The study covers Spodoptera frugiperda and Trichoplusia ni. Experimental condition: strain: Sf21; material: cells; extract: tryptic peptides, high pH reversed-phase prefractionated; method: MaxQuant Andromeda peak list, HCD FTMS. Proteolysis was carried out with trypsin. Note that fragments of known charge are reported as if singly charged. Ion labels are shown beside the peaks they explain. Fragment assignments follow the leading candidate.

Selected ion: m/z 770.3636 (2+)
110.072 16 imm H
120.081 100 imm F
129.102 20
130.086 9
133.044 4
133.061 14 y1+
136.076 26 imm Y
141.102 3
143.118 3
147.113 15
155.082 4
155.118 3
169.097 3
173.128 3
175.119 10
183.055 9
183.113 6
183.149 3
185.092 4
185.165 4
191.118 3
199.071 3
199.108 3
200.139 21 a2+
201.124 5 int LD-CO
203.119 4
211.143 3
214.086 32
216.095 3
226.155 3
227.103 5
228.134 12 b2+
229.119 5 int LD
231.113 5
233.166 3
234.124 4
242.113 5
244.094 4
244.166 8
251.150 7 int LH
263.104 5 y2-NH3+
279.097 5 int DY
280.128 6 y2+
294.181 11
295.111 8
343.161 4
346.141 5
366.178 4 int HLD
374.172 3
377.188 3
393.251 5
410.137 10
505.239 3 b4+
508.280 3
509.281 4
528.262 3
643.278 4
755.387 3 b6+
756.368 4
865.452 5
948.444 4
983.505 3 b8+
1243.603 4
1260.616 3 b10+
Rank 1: NLNYLHLDYNFN
Probability correct: 55%
Runners-up: n/a
Observed mass: 1538.713 Da